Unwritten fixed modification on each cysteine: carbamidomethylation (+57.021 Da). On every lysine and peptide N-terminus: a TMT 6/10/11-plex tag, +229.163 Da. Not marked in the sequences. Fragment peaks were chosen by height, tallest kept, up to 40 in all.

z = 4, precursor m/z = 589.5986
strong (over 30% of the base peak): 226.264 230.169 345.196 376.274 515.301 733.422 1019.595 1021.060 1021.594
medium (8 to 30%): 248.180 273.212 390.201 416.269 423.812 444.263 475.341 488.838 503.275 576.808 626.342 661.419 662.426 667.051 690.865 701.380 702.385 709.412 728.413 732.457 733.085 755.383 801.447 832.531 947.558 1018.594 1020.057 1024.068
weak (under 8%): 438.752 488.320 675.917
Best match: CKEEFVEEIKK
Match probability: 99%
Theoretical neutral mass: 2354.3691 Da; Precursor mass error: -1.6 ppm; Explained intensity: 27%; Bonds covered: 8 of 10; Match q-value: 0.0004; Protein: Zinc finger MYND domain-containing protein 11 (ZMYND11, Q15326); Residues: 535-545; Protein's organism: Homo sapiens; Residues the ladder does not order: K2-E3, I9-K10
Identified fragments: 230.17 [intact tag]; 376.27 [y1]; 503.28 [b4++]; 755.38 [b8++]; 576.81 [b5++]; 690.87 [b7++]; 626.34 [b6++]; 390.20 [b1]; 423.81 [y3++]; 675.92 [y7++]; 438.75 [b3++]

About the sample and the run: The sample material stems from Homo sapiens. The sample: strain: SaOS-2; material: osteosarcoma cells; tmt mix: MST4 overexpression and empty vector control, three replicates each. Digested with trypsin. Acquisition: HCD on Orbitrap Fusion.